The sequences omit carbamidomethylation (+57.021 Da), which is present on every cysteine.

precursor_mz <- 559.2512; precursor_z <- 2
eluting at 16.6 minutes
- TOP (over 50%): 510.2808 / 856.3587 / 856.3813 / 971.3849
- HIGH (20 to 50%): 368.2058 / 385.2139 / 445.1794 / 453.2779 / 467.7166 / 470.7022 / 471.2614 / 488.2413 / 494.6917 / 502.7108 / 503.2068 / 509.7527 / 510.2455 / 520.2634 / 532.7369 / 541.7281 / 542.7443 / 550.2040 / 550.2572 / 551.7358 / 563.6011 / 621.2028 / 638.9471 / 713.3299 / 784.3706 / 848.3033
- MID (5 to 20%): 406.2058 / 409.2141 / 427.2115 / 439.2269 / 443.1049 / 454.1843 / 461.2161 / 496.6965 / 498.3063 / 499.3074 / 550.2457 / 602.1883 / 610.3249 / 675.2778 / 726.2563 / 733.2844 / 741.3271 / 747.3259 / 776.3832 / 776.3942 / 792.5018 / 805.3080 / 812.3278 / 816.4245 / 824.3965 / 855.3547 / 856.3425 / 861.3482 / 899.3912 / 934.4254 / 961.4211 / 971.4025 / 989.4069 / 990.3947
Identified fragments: 733.2844 y5 | 848.3033 y6 | 502.7108 y7++ | 385.2139 b3 | 498.3063 b4 | 741.3271 b5 | 856.3587 b6 | 971.3849 b7 | 602.1883 y4-H2O | 550.2457 prec-H2O++
Candidate: LRDLY[Phospho]DDK
ID confidence: 0.99
Next best: n/a
Modifications: phosphorylation on Y5 | Formula: C45H73N12O19P | Mass error: +2.3 ppm | Backbone bonds with an ion: 7 of 7 | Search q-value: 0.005 | Source protein: Splicing factor 3A subunit 3 (SF3A3, Q12874) | Precursor neutral mass: 1116.488 Da

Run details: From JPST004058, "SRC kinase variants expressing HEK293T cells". In terms of species, the sample is from Homo sapiens. Sample conditions: strain: HEK293T; material: cell lysate; extract: TiO2 phosphopeptide enrichment. The digesting enzyme was trypsin.